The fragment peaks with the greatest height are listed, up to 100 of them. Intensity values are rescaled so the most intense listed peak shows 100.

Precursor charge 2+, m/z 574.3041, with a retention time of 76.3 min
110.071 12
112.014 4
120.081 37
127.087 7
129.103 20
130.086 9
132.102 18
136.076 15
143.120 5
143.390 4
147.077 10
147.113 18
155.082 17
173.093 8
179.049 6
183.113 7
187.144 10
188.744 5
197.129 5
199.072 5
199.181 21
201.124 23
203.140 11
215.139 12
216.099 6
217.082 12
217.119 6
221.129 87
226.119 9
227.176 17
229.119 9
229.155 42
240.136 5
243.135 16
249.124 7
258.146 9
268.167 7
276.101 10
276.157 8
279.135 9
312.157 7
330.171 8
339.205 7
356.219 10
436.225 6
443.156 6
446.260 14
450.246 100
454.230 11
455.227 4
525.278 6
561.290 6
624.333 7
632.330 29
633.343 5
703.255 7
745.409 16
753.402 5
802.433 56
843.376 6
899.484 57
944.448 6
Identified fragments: 147.113 y(1)+, 276.157 y(2)+, 446.260 y(4)+, 561.290 y(5)+, 632.330 y(6)+, 745.409 y(7)+, 802.433 y(8)+, 899.484 y(9)+, 450.246 y(9)++, 249.124 b(2)+, 129.103 y(1)-H2O+, 130.086 y(1)-NH3+, 258.146 y(2)-H2O+, 221.129 a(2)+, 127.087 internal-PG-CO, 155.082 internal-PG, 201.124 internal-VE-CO, 229.119 internal-VE, 268.167 internal-PGL, 339.205 internal-PGLA, 454.230 internal-PGLAD, 120.081 F immonium
Shortlist:
  TFPGLADAVEK [very strong, 99%]
Mods: none | Formula: C52H82N12O17 | Calculated monoisotopic mass: 1146.5921 Da | Precursor error: +1.4 ppm | Bonds covered: 8 of 10 | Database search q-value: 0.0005 | Protein match: Aminopeptidase NAALADL1 (naaladl1, A2BGQ8) | Neutral mass: 1146.594 Da | Peptide ends: one end was not made by the enzyme | Order not fixed by the main ion series: T1-F2, A8-V9

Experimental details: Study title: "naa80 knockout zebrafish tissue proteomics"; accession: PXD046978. The analysed material came from Danio rerio. Tissue lysis in NP-40 buffer, reduction/alkylation, protein aggregation capture on magnetic beads, trypsin/LysC digestion, C18 desalting; nanoLC 50 cm C18, 195 min gradient, Orbitrap Exploris 480 DDA Top15 HCD. Recorded for this sample: material: gut; genotype: wild type. The proteins underwent trypsin digestion. Instrument = Orbitrap Exploris 480; fragmentation = HCD.